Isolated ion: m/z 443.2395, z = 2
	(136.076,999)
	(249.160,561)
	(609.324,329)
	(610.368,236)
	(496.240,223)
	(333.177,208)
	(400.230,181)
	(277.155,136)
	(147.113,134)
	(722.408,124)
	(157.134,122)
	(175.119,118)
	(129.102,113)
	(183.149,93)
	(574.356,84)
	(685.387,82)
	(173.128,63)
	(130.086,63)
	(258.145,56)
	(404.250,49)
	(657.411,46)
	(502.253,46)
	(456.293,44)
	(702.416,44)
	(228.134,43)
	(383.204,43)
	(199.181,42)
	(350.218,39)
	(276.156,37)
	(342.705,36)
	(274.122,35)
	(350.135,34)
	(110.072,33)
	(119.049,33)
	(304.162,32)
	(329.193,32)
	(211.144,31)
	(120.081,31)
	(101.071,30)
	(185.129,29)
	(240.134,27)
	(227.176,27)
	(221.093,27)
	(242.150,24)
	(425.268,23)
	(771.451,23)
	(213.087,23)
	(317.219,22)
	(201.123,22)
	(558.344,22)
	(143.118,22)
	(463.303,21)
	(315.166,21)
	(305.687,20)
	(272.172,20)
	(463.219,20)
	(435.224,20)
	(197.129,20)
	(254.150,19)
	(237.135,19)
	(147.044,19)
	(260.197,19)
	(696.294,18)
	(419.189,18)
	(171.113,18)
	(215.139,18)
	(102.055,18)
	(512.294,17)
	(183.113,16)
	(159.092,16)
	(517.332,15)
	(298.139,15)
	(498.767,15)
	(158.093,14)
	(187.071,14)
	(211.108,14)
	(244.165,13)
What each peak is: [(147.113, "y1 +K"), (276.156, "y2 +E"), (333.177, "y3 +G"), (496.240, "y4 +Y"), (609.324, "y5 +L"), (722.408, "y6 +L"), (277.155, "b2 +YL"), (129.102, "y1-H2O"), (130.086, "y1-NH3"), (258.145, "y2-H2O"), (315.166, "y3-H2O"), (249.160, "a2"), (187.071, "int GE"), (199.181, "int LL-CO"), (221.093, "int YG"), (227.176, "int LL"), (350.135, "int YGE"), (463.219, "int LYGE"), (102.055, "immonium E"), (136.076, "immonium Y")]
Plausible peptides: {"YLLYGEK": 0.99}
PTMs: none | Formula: C43H64N8O12 | Theoretical neutral mass: 884.4644 Da | Matched intensity: 59% | Backbone bonds with an ion: 6 of 6 | Residues whose order the peaks leave open: none

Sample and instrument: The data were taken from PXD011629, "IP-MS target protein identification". Conditions of this sample: material: SDS-PAGE gel band of immunoprecipitate; treatment: immunoprecipitation with monoclonal antibody; extract: antibody pull-down, in-gel digest. Digestion of the proteins employed trypsin. Tandem mass spectra were obtained by HCD.